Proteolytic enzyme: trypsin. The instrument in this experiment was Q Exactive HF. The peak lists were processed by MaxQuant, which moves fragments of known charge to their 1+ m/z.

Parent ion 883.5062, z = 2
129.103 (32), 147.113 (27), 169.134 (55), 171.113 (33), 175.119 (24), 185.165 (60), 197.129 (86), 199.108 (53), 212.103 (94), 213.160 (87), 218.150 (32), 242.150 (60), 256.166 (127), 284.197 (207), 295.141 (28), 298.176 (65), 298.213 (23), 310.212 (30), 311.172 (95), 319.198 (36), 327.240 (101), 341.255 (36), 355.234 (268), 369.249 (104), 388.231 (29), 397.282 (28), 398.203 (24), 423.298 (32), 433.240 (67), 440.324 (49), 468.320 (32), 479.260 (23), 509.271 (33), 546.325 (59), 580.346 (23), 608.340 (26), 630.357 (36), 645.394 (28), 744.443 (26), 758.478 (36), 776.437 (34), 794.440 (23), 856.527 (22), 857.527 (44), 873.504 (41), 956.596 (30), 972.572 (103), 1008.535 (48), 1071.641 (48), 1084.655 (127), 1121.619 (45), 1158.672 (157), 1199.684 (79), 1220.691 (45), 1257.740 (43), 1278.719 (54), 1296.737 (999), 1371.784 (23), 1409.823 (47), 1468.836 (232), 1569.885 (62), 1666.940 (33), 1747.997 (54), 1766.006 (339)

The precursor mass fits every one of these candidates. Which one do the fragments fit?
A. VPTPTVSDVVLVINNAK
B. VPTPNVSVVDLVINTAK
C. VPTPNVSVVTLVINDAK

VPTPNVSVVDLVINTAK, candidate B.

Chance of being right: 99%
What each peak is:
y(1)-H2O+ 129.103
y(1)+ 147.113
a(2)+ 169.134
b(2)+ 197.129
y(2)+ 218.150
b(3)+ 298.176
PNV internal 311.172
y(3)+ 319.198
PNVS internal 398.203
y(4)+ 433.240
b(5)+ 509.271
y(5)+ 546.325
a(6)+ 580.346
b(6)+ 608.340
y(6)+ 645.394
y(7)+ 758.478
b(8)-H2O+ 776.437
b(8)+ 794.440
y(8)+ 873.504
y(9)+ 972.572
b(10)+ 1008.535
y(10)+ 1071.641
b(11)+ 1121.619
y(11)+ 1158.672
b(12)+ 1220.691
y(12)+ 1257.740
y(13)+ 1371.784
y(14)+ 1468.836
y(15)+ 1569.885
y(16)+ 1666.940
precursor+ 1766.006